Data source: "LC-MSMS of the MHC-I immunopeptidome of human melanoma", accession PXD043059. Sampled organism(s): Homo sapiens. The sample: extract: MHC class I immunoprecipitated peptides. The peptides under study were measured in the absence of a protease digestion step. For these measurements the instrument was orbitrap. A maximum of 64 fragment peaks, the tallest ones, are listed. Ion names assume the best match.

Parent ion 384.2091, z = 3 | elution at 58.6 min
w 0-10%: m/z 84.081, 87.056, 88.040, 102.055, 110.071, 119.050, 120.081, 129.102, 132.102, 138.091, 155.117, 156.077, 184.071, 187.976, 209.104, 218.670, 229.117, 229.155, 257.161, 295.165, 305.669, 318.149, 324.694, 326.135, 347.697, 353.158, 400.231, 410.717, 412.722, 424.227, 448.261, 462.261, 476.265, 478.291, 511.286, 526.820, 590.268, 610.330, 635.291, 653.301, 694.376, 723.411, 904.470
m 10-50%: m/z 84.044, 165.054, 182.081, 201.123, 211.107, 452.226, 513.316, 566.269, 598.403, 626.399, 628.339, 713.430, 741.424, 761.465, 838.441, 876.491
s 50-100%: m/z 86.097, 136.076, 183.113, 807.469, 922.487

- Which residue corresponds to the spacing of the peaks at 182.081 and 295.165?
  The peaks are 113.084 apart, matching leucine or isoleucine (L/I) with residue mass 113.084.

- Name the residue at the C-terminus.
  Tyrosine, Y.

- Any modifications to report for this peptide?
  Nope.

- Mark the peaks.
  m/z 182.081: y1
m/z 295.165: y2
m/z 694.376: y5
m/z 347.697: y5++
m/z 807.469: y6
m/z 922.487: y7
m/z 229.117: b2
m/z 741.424: b6
m/z 211.107: b2-H2O
m/z 326.135: b3-H2O
m/z 723.411: b6-H2O
m/z 838.441: b7-H2O
m/z 476.265: b8-H2O++
m/z 88.040: a1
m/z 201.123: a2
m/z 713.430: a6
m/z 400.231: int. RKD
m/z 513.316: int. DIRK
m/z 84.081: Imm-K-NH3
m/z 86.097: Imm-L/I
m/z 136.076: Imm-Y

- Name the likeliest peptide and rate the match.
  DIDIRKDLY
ID confidence: confident

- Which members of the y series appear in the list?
  y1, y2, y5, y6 and y7.

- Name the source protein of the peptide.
  Actin, alpha skeletal muscle (ACTA1, P68133), residues 288 to 296 (shared; other genes: 3).

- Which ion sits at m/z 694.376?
  m/z 694.376 is labelled y5, which refers to the last 5 residues (RKDLY), charge 1+.